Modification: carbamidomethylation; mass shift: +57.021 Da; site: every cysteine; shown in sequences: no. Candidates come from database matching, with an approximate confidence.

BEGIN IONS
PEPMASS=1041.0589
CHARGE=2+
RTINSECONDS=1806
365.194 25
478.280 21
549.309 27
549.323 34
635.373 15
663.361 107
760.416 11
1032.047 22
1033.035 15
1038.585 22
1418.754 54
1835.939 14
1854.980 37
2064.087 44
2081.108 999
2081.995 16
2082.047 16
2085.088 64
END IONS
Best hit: VQHIANPPADGSSIAYTLVK [90%]
Modifications: none; Elemental formula: C93H149N25O29; Explained intensity: 84%; Bond coverage: 7 of 19; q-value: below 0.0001; Precursor neutral mass: 2080.103 Da; Order not fixed by the main ion series: V1-H3, P8-D10, G11-L18, V19-K20
Matched peaks:
ion	m/z
b3	365.194
b4	478.280
b5	549.309
b6	663.361
b7	760.416
p-H2O(2+)	1032.047
y10	1038.585
y14	1418.754
b18	1835.939
p	2081.108

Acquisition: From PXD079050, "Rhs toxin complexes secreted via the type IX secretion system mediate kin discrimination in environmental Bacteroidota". Species of origin: Chryseobacterium nematophagum. The proteins had been digested by trypsin. The peptides were measured on timsTOF HT.